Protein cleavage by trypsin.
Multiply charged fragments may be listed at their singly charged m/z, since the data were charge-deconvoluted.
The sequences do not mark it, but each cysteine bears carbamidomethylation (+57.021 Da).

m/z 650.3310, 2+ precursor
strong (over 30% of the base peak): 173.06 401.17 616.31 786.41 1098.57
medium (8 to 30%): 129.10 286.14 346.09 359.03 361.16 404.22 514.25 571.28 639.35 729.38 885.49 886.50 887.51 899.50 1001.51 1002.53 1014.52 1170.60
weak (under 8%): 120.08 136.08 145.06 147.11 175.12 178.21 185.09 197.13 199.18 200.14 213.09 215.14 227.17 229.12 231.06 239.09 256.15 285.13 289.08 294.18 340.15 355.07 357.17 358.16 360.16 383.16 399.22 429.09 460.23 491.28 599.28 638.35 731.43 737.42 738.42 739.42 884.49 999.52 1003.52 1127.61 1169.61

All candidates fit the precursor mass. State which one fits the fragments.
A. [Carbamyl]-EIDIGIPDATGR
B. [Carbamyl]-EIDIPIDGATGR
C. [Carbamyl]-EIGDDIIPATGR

Which one? A, [Carbamyl]-EIDIGIPDATGR. Ion matches (b and y): 13 for A, 10 for B and 6 for C.

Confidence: high
Ion assignments: a1 = 145.06; b1 = 173.06; y1 = 175.12; int PD-CO = 185.09; int PD = 213.09; int ID = 229.12; b2 = 286.14; b3-H2O = 383.16; int IDIG = 399.22; b3 = 401.17; y4 = 404.22; b4 = 514.25; b5 = 571.28; y6-NH3 = 599.28; y6 = 616.31; y7 = 729.38; y8 = 786.41; y9 = 899.50; y10 = 1014.52; y11 = 1127.61